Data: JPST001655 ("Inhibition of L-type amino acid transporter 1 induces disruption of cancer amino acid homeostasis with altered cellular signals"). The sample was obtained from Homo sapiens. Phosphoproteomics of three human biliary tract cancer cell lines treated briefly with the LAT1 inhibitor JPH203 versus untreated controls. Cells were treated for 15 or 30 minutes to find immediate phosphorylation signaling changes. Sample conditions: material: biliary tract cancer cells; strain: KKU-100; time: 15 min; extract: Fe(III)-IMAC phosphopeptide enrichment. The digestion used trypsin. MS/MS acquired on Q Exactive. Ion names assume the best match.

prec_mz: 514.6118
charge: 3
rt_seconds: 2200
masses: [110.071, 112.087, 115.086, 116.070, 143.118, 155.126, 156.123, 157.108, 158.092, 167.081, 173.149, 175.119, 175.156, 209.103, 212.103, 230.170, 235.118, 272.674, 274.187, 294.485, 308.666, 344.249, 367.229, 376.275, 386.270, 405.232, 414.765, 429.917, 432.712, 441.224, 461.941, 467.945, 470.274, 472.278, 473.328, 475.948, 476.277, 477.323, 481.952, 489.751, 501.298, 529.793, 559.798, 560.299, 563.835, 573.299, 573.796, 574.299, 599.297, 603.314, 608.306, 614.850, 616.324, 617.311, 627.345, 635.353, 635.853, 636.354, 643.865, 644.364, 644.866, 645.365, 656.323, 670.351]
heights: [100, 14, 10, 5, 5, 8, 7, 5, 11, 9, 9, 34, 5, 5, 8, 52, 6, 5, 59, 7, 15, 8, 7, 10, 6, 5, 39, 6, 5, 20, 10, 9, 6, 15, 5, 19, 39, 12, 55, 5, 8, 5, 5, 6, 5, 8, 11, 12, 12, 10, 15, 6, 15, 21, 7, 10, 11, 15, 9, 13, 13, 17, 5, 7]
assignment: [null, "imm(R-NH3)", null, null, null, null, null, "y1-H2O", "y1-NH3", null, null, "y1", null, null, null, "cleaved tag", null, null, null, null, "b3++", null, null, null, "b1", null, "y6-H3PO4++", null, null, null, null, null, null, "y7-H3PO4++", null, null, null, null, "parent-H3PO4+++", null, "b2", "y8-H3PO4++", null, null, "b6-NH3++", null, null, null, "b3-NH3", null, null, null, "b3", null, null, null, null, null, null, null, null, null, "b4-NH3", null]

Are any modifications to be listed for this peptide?
Yes, this peptide has a TMT 6/10/11-plex tag on the N-terminus, a TMT 6/10/11-plex tag on K6 and phosphorylation on S8.

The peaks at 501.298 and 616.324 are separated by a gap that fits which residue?
Gap 115.026: aspartate (D), residue mass 115.027.

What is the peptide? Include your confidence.
[TMT6plex]-RDDGLK[TMT6plex]GS[Phospho]R
P(correct): 95%
Also possible: -

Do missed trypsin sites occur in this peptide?
Missed sites: 2, after R1 and K6.

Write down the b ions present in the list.
b1, b2 and b3.

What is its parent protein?
NEDD8-conjugating enzyme UBE2F (UBE2F, Q969M7), residues 10 to 18.

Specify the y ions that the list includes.
y1.